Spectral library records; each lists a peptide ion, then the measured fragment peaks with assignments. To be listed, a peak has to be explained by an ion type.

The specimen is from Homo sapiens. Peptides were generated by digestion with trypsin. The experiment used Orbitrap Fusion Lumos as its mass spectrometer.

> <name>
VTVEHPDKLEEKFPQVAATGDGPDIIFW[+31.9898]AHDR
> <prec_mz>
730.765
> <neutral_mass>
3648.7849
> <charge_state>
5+
ProductMz,RA,ion
110.071,0.05,imm(H)
120.081,0.06,imm(F)
173.129,0.15,a2
175.119,0.12,y1
201.123,0.15,b2
213.087,0.13,int. PD
226.118,0.17,int. PQ
270.108,0.08,int. DGP
282.180,0.08,b3-H2O
290.145,0.08,y2
325.186,0.11,int. PQV
366.177,0.06,int. VEH
385.135,0.05,int. DGPD
427.205,0.10,y3
432.192,0.11,y6 2+
488.736,0.08,y7 2+
498.243,0.19,y4
538.298,0.07,a5
566.294,0.15,b5
651.317,0.17,y10 2+
679.828,0.22,y11 2+
699.283,0.13,y5-NH3
716.310,0.25,y5
737.343,0.11,y12 2+
765.852,0.24,y13 2+
776.901,0.06,b13 2+
777.403,0.09,b13 2+ M+1
816.378,0.10,y14 2+
816.877,0.12,y14 2+ M+1
851.898,0.06,y15 2+
863.379,1.00,y6
880.955,0.05,b15-NH3 2+
887.416,0.09,y16 2+
889.456,0.09,b15 2+
906.464,0.05,b8
936.949,0.05,y17 2+
938.993,0.09,b16 2+
976.463,0.74,y7
1089.556,0.15,y8
1204.577,0.05,y9
1301.633,0.13,y10
1358.644,0.07,y11
1405.738,0.05,b12
1530.702,0.06,y13
Certainty: 90%